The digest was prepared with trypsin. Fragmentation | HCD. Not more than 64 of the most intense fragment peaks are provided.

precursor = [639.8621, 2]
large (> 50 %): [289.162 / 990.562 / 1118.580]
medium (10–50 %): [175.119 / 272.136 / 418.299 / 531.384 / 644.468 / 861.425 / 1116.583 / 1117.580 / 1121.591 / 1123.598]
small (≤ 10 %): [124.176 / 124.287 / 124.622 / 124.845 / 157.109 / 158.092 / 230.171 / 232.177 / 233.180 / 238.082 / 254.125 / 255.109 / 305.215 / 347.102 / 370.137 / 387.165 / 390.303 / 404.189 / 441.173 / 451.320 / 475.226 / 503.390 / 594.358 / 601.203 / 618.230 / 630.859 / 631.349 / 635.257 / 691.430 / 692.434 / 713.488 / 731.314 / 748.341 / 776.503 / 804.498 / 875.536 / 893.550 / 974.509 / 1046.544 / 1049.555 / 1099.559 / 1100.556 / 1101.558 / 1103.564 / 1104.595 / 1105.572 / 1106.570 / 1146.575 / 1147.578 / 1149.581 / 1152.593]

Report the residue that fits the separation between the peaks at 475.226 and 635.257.
The peaks are 160.031 apart, matching cysteine (C) with carbamidomethylation with residue mass 160.031.

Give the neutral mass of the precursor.
Computed: 1277.710 Da. Method: (m/z − 1.00728) × 2.

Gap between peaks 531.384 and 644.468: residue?
The match is leucine or isoleucine (L/I): gap 113.084, residue mass 113.084.

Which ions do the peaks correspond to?
- 157.109: y1-H2O
- 158.092: y1-NH3
- 175.119: y1
- 272.136: y2-NH3
- 289.162: y2
- 305.215: whole tag
- 347.102: C(cam)AD internal
- 387.165: y3-NH3
- 390.303: a1
- 404.189: y3
- 418.299: b1
- 475.226: y4
- 503.390: a2
- 531.384: b2
- 618.230: y5-NH3
- 630.859: prec-H2O++
- 631.349: prec-NH3++
- 635.257: y5
- 644.468: b3
- 731.314: y6-NH3
- 748.341: y6
- 776.503: a4
- 804.498: b4
- 861.425: y7
- 875.536: b5
- 990.562: b6
- 1104.595: b7

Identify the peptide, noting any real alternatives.
(tmtpro)-LILC(cam)ADNR
Posterior probability: 0.99